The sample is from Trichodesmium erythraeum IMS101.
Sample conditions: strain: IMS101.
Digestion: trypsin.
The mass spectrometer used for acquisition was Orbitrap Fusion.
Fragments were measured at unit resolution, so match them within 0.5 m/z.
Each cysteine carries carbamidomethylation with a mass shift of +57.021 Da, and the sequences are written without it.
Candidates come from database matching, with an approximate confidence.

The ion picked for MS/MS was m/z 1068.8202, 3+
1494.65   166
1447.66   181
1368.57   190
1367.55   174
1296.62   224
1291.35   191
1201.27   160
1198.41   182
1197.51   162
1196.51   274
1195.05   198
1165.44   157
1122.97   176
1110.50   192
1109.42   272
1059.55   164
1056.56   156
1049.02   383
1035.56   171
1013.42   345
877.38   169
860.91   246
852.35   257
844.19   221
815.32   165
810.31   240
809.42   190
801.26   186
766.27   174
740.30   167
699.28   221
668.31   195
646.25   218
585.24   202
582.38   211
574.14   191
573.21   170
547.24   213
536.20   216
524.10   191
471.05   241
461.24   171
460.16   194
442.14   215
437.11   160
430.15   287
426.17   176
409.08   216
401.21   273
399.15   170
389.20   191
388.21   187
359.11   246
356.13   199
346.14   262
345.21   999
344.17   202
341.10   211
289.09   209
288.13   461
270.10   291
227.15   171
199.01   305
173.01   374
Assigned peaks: b2 = 173.01; b3-H2O = 270.10; b3 = 288.13; b4-H2O = 341.10; y3 = 345.21; b4 = 359.11; b5-H2O or y4-H2O = 442.14; b5 or y4 = 460.16; y5 = 547.24; y7 = 809.42; b10-H2O = 1059.55; y9 = 1109.42; y9 isotope = 1110.50; y10 = 1196.51; y10 isotope = 1197.51; b22²⁺ = 1198.41; y13-NH3 = 1494.65
First choice: TADATFQNLDSSEISLTDVSHYFDSDPTK (confidence 0.90)
Modifications: none
Calculated monoisotopic mass: 3203.4419 Da
Precursor mass error: -1.0 ppm
Explained intensity: 33%
Cleavages seen: 8 of 28
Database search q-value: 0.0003
Precursor neutral mass: 3203.439 Da
Order not fixed by the main ion series: T1-A2, T5-V19, H21-Y22, F23-D24, S25-D26, P27-K29